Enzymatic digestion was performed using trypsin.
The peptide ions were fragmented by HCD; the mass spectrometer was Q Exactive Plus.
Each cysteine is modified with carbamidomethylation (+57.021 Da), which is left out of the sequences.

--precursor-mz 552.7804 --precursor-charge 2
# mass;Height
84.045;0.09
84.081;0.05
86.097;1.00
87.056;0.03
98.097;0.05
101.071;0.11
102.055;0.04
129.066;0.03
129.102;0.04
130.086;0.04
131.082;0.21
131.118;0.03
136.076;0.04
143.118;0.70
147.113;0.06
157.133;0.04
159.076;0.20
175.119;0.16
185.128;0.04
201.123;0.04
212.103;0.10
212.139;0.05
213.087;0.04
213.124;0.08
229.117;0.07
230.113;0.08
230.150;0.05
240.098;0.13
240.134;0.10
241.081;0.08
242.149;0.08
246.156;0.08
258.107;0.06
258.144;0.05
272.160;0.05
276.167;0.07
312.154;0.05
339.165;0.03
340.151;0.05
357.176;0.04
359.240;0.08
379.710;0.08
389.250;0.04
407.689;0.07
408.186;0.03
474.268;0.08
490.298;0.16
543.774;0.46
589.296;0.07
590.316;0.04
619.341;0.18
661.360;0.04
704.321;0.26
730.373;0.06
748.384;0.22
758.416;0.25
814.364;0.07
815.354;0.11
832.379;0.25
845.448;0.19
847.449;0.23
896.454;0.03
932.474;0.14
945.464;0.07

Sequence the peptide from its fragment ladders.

Precursor at m/z 552.7804 and 2+, hence neutral mass 1103.546 Da.

y ladder, starting at 19.018 for water plus a proton, read from the C-terminus:
y1 175.119: +156.101 = R
y2 276.167: +101.048 = T
y3 389.250: +113.083 = L/I
y4 490.298: +101.048 = T
y5 619.341: +129.043 = E
y6 748.384: +129.043 = E
y7 847.449: +99.065 = V
Step from the final y ion to the whole peptide (MH+): 257.10 = tentatively A + W, or E + Q, order unknown

b series from the N-terminal end, starting value H+ (1.007):
b2 258.107: +257.100 = tentatively A + W, or C(+57.02) + P, or E + Q, order unknown
b3 357.176: +99.069 = V

Partial sequence: <257.100>VEETLTR. L stands for leucine or isoleucine, which have the same mass.

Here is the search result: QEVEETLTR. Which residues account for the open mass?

QE weighs 257.101, for the gap of 257.100.
The whole peptide comes to 1103.546 Da, against 1103.546 measured.

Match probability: 0.99
Peak labels: y1 175.119, y2 276.167, y3 389.250, y4 490.298, y5 619.341, y6 748.384, y7 847.449, b2 258.107, b3 357.176, y6-H2O 730.373, b2-H2O 240.098, b2-NH3 241.081, b3-H2O 339.165, b3-NH3 340.151, a1 101.071, a2 230.113, parent-H2O²⁺ 543.774, internal-EV-CO 201.123, internal-EV 229.117, immonium E-H2O 84.045, immonium L/I 86.097, immonium E 102.055